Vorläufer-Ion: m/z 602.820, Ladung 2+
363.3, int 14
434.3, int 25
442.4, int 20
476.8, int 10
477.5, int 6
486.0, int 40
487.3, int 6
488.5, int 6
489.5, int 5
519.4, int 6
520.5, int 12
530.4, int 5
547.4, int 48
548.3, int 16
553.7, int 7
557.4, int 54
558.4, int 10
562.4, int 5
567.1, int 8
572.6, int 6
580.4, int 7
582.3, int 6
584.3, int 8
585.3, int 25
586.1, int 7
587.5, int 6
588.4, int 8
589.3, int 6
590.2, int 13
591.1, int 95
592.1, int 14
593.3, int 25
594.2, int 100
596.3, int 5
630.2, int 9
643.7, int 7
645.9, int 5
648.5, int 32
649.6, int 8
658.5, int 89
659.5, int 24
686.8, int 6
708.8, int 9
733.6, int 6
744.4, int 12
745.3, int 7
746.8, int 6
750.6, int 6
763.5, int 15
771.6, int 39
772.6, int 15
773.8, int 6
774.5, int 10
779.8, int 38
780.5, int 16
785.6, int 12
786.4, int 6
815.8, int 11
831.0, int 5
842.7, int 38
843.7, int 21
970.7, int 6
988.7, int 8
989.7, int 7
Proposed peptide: AYQALTDPVAR
Posterior probability: 0.99
PTMs: none
Formula: C53H85N15O17
Calculated mass: 1203.6248 Da
Matched intensity: 56%
Bond coverage: 6 of 10
Neutral mass: 1203.625 Da
Order not fixed by the main ion series: A1-Y2, P8-R11
Peaks accounted for: parent-18^2 at 594.2; y6 at 658.5; y5 at 557.4; b5 at 547.4; y9^2 at 486.0; y7 at 771.6; y8 at 842.7; b6 at 648.5; b4 at 434.3; y6 13C at 659.5; y8 13C at 843.7; y4 at 442.4; b5 13C at 548.3; y7 13C at 772.6; b7 at 763.5; b3 at 363.3; y5 13C at 558.4; b6 13C at 649.6; y9 at 970.7; a5 at 519.4; b5-17 at 530.4

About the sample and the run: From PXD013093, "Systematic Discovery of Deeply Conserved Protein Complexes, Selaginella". Species: Selaginella moellendorffii. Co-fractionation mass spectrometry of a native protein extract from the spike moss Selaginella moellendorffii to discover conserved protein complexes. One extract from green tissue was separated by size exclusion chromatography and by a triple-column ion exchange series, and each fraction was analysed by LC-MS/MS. Sample details: run type: fraction series; material: green tissue; extract: native protein extract, size exclusion chromatography; fraction: SEC fraction 06. Digested with trypsin. What were the spectra measured on? Orbitrap Fusion Lumos. Fragment tolerance: 0.5 m/z.